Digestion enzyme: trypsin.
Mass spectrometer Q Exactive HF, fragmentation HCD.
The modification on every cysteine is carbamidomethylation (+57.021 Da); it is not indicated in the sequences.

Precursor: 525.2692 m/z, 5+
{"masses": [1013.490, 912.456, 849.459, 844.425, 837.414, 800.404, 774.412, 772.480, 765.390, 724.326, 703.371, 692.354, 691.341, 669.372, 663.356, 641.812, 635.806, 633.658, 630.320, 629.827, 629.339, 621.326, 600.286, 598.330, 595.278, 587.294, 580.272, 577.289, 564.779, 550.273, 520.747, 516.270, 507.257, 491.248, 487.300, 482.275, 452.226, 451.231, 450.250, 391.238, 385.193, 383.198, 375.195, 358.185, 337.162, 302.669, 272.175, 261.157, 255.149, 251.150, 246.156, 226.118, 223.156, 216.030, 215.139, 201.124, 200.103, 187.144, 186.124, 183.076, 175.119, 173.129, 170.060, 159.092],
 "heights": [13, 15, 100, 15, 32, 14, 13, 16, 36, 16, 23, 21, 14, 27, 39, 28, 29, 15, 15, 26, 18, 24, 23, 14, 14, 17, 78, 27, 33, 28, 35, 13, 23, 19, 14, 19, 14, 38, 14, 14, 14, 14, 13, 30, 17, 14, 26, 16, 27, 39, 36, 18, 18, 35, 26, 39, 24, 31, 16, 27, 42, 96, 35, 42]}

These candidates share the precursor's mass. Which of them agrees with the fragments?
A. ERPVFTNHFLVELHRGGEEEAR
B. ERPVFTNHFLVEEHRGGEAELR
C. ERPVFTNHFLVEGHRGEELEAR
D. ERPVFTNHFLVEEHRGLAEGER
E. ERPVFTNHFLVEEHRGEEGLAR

A

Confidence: 99%
Fragment annotation:
y1: 175.119
y2: 246.156
y9 2+: 520.747
b9 2+: 564.779
y11 2+: 641.812
y10 2+: 577.289
b10 2+: 621.326
b8 2+: 491.248
b4: 482.275
b5: 629.339
b7: 844.425
y10 3+: 385.193
y12 2+: 691.341
y8 2+: 452.226
b3: 383.198
y3: 375.195